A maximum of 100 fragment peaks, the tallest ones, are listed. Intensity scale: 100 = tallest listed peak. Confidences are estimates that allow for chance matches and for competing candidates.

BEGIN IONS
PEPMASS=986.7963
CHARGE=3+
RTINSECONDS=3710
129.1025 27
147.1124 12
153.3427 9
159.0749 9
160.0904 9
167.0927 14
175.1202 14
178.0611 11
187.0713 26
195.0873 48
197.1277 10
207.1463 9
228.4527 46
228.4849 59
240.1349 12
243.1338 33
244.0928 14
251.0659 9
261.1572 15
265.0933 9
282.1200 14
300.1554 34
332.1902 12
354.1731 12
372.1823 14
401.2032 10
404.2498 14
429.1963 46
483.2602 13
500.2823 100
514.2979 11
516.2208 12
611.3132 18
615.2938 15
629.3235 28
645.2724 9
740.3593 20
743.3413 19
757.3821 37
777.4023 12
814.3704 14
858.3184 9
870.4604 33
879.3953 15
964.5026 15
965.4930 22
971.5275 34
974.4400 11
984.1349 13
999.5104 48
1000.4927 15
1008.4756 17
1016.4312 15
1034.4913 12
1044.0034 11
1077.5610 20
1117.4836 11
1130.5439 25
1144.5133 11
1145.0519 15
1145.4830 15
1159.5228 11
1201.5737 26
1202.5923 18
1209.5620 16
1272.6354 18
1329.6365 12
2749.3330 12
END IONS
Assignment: GEIEIESDAPMKEQEAAMEIQEPAANK 99%
Precursor error: +1.2 ppm
Matched intensity: 49%
Bond coverage: 15 of 26
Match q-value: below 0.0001
Source protein: PHD finger protein 3 (PHF3, Q92576)
Taxon: Homo sapiens
Neutral mass: 2957.367 Da
Annotation:
129.1025	y1-H2O
147.1124	y1
159.0749	a2
187.0713	b2
240.1349	internal PAA
243.1338	internal EI
261.1572	y2
300.1554	b3
332.1902	y3
354.1731	internal PAAN
401.2032	a4
429.1963	b4
483.2602	y5-NH3
500.2823	y5
611.3132	y6-H2O
629.3235	y6
743.3413	internal PMKEQE
757.3821	y7
870.4604	y8
879.3953	b16^2
999.5104	y9
1034.4913	y19-H2O^2
1130.5439	y10
1144.5133	y21^2
1201.5737	y11
1272.6354	y12

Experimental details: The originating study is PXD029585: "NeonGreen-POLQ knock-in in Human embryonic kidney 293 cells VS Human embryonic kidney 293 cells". Organism of origin: Homo sapiens. Nuclear extracts (5 mg) immunoprecipitated with mNeonGreen-Trap magnetic agarose beads, on-bead trypsin/LysC digestion, C18 StageTip desalting; label-free nanoLC-MS/MS on Orbitrap Exploris 480. Digestion protease: trypsin. Note that the data were acquired on Orbitrap Exploris 480 with HCD fragmentation.